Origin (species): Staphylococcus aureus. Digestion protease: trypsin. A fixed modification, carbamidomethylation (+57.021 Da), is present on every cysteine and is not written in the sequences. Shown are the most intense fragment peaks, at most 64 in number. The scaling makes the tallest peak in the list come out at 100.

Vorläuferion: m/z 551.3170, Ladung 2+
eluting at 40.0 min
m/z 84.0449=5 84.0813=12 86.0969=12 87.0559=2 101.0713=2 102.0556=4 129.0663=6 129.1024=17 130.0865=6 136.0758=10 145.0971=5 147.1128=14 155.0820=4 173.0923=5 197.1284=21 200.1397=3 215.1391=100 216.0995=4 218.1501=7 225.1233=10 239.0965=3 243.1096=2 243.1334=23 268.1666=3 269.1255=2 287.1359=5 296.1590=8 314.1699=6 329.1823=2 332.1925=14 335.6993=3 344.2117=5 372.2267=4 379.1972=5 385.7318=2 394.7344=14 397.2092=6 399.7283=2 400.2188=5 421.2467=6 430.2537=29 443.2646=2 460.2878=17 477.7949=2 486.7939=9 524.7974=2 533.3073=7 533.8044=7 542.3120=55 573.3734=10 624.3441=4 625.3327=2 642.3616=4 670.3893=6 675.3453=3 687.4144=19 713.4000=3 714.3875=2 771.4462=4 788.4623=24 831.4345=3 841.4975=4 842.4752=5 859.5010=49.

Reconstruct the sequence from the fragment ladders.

The neutral mass is 1100.619 Da for the 2+ precursor at m/z 551.3170.

Series: y; read from: C-terminus; start: water plus a proton (19.018):
y1 147.1128: +128.0950 = K
y2 218.1501: +71.0373 = A
y3 332.1925: +114.0424 = N
y4 460.2878: +128.0953 = K
y5 573.3734: +113.0856 = L/I
y6 687.4144: +114.0410 = N
y7 788.4623: +101.0479 = T
y8 859.5010: +71.0387 = A
How far from the last y ion to MH+? 242.13 = possibly E + L/I, or K + N

Reading the b ions from the N-terminus, with a proton (1.007) as the start:
b2 243.1334: +242.1261 = possibly E + L/I, or K + N
b3 314.1699: +71.0365 = A

These singly charged ions give only part of the sequence: [gap 242.1261]ATNLKNAK. I and L are not distinguished.

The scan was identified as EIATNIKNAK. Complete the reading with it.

242.1261 Da is EI, whose residues add up to 242.127.
The whole peptide comes to 1100.619 Da, against 1100.619 measured.

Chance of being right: 0.99
Fragment ions:
215.1391  a2
542.3120  prec-18(2+)
859.5010  y8
430.2537  y8(2+)
788.4623  y7
243.1334  b2
687.4144  y6
460.2878  y4
129.1024  y1-18
332.1925  y3
394.7344  y7(2+)
147.1128  y1
84.0813  imm K-17
86.0969  imm L/I
225.1233  b2-18
573.3734  y5
486.7939  y9(2+)
296.1590  b3-18
218.1501  y2
130.0865  y1-17
670.3893  y6-17
314.1699  b3
421.2467  y8-18(2+)
397.2092  b4-18
84.0449  imm E-18
842.4752  y8-17
173.0923  internal AT
344.2117  y6(2+)
287.1359  internal ATN
145.0971  internal AT-28
400.2188  internal IATN
216.0995  internal TN
102.0556  a1
155.0820  internal AT-18
335.6993  y6-17(2+)
200.1397  y2-18
269.1255  internal ATN-18
87.0559  imm N
477.7949  y9-18(2+)
443.2646  y4-17
329.1823  internal TNI
385.7318  y7-18(2+)